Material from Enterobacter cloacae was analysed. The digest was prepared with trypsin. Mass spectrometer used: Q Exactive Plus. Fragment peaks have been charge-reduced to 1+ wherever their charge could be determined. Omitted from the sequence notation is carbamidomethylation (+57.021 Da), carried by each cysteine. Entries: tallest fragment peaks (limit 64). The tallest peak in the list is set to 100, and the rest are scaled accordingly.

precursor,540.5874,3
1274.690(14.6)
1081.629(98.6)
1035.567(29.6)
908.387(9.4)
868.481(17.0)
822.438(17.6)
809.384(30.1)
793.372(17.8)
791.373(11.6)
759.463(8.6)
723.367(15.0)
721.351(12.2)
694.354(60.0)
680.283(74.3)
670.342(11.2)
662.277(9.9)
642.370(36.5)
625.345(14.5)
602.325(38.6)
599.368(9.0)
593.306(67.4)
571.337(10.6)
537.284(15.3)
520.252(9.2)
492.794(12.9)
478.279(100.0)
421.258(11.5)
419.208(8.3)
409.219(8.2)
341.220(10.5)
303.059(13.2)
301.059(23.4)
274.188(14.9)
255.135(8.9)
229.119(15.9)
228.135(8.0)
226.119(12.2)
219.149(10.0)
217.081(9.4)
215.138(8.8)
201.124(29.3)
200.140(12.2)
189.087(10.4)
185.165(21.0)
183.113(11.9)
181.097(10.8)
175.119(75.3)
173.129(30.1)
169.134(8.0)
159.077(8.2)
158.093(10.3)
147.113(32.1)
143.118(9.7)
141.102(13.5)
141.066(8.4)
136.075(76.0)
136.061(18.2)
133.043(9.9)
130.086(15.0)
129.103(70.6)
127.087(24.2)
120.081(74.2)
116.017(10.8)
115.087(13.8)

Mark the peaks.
[(175.119, "y1"), (274.188, "y2"), (421.258, "y3"), (478.279, "y4"), (593.306, "y5"), (694.354, "y6"), (809.384, "y7"), (158.093, "y1-NH3"), (791.373, "y7-H2O"), (419.208, "b4-H2O"), (520.252, "b5-H2O"), (680.283, "b6-H2O"), (793.372, "b7-H2O"), (159.077, "a2"), (409.219, "internal-GIHT"), (120.081, "Imm-F"), (133.043, "Imm-C(cam)")]

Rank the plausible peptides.
EGIHTCLDTN(deam)GFVR
How sure: very high

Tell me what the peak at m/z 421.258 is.
The peak at m/z 421.258 comes from y3, that is, the last 3 residues (FVR), charge 1+.

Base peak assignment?
It is y4 at m/z 478.279: the last 4 residues (GFVR), charge 1+.